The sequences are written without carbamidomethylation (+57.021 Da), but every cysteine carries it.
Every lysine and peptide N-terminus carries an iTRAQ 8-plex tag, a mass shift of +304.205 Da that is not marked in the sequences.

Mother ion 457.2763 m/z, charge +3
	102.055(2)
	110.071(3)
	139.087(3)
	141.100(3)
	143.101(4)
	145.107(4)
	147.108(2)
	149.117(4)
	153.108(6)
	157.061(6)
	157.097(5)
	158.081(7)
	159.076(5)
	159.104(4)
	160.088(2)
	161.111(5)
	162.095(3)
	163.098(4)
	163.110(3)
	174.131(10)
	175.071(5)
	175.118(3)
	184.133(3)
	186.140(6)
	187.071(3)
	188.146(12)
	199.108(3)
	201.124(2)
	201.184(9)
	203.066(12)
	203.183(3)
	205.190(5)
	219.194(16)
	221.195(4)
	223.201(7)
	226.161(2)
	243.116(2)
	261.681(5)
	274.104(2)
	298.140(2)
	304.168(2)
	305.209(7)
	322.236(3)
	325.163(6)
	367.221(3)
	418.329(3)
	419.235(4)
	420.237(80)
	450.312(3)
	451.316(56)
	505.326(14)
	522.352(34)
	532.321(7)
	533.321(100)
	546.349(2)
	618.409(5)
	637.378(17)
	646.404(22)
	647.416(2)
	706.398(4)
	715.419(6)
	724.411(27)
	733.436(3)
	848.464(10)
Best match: DLISADK (more likely than not); else DLISDAK (less likely)
These differ by one swap of neighbours.
Precursor neutral mass: 1368.807 Da
Peak identities for the leading candidate: 533.321 b2, 420.237 b1, 451.316 y1, 724.411 y4, 646.404 b3, 637.378 y3, 505.326 a2, 305.209 whole tag, 715.419 b4-18, 159.076 internal SA, 618.409 a3, 706.398 y4-18, 733.436 b4, 187.071 internal AD, 226.161 y1^2, 274.104 internal SAD, 201.124 internal IS

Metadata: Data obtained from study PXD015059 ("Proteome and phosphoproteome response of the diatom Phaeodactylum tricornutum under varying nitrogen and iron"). The sample was obtained from Phaeodactylum tricornutum. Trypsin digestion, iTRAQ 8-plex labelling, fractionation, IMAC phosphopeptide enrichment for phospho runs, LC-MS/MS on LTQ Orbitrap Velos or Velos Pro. Sample details: material: cells. The sample was digested using trypsin. Tandem mass spectra were obtained on LTQ Orbitrap Velos.